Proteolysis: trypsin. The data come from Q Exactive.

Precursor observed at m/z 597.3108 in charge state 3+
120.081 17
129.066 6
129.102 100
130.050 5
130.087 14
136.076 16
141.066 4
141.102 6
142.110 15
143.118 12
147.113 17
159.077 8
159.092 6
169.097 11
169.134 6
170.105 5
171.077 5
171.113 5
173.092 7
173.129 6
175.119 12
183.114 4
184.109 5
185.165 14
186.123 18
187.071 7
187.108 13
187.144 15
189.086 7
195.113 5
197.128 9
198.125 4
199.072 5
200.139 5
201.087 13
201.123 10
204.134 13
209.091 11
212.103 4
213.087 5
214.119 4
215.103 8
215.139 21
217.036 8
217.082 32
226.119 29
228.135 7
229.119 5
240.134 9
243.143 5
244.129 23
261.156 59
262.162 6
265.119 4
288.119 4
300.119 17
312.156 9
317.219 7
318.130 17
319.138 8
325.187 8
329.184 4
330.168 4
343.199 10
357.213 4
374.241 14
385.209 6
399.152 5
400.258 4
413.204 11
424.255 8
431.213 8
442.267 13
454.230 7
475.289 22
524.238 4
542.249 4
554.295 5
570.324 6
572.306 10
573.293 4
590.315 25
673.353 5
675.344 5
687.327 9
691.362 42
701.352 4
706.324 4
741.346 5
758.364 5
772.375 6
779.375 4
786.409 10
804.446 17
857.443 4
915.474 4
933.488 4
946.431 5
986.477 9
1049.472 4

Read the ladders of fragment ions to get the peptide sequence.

With a charge of 3+, the precursor at m/z 597.3108 amounts to 1788.911 Da as a neutral molecule.

The y series is read from the C-terminus and starts from water plus a proton (19.018):
y1 147.113: +128.095 = K
y2 261.156: +114.043 = N
y3 374.241: +113.085 = L/I
y4 475.289: +101.048 = T
y5 590.315: +115.026 = D
y6 691.362: +101.047 = T
y7 804.446: +113.084 = L/I
y8 933.488: +129.042 = E
From the final y ion to the whole peptide (MH+): 856.43 = residues not identified by this step

b series, read from the N-terminus, starting from a proton (1.007):
b2 215.103: +214.096 = possibly D + V
b3 343.199: +128.096 = K
b4 442.267: +99.068 = V
b5 570.324: +128.057 = Q
b ion 857.443: +287.119 = possibly T + W
b ion 986.477: +129.034 = E

These singly charged ions give only part of the sequence: [214.096 Da]KVQ[287.119 Da]ELTDTLNK. Each L may be isoleucine.

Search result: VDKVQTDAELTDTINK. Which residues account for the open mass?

214.096 = VD (calculated 214.095)
287.119 = TDA (calculated 287.112)
Its calculated mass is 1788.911 Da, and the precursor gives 1788.911.

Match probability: 99%
Assigned peaks:
129.102: y1-H2O
261.156: y2
691.362: y6
590.315: y5
244.129: y2-NH3
475.289: y4
147.113: y1
804.446: y7
300.119: internal TDT-H2O
318.130: internal TDT
374.241: y3
130.087: y1-NH3
187.108: a2
442.267: b4
343.199: b3
572.306: y5-H2O
312.156: internal LTD-H2O
986.477: b9
431.213: internal LTDT
424.255: b4-H2O
215.103: b2
325.187: b3-H2O
570.324: b5
673.353: y6-H2O
857.443: b8
329.184: internal VQT
933.488: y8
330.168: internal LTD
573.293: y5-NH3
915.474: y8-H2O
357.213: y3-NH3
288.119: internal TDA